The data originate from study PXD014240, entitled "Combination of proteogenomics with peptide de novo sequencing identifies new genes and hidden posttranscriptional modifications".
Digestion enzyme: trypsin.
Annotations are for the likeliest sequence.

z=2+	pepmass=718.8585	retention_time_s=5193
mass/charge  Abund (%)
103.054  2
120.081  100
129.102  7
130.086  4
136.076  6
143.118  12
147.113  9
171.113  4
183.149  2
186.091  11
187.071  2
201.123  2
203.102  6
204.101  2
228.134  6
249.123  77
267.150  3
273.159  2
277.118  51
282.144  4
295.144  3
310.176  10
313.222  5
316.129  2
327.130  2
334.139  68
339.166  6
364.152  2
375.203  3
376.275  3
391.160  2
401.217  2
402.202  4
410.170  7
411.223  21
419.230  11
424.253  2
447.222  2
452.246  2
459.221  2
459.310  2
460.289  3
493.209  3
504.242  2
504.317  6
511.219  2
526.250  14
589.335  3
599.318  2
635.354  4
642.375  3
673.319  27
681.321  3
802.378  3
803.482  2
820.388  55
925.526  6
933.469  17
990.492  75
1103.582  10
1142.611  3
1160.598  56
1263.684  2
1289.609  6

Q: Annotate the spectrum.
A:
y1: 147.113
y2: 310.176
y3: 411.223
y4: 526.250
y5: 673.319
y6: 820.388
y7: 933.469
y8: 990.492
y9: 1103.582
y10: 1160.598
b2: 277.118
b3: 334.139
b4: 447.222
b5: 504.242
y1-H2O: 129.102
y1-NH3: 130.086
y6-H2O: 802.378
b3-H2O: 316.129
b6-H2O: 599.318
a2: 249.123
a4: 419.230
int. GL-CO: 143.118
int. GL: 171.113
int. EG: 187.071
int. GLG: 228.134
int. FF-CO: 267.150
int. FF: 295.144
int. FDT: 364.152
int. FFD: 410.170
int. FFDT: 511.219
imm F: 120.081
imm Y: 136.076

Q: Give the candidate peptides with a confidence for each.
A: FEGLGIFFDTYK
Confidence: 99%

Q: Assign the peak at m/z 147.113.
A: m/z 147.113 is labelled y1, which refers to the last residue (K), charge 1+.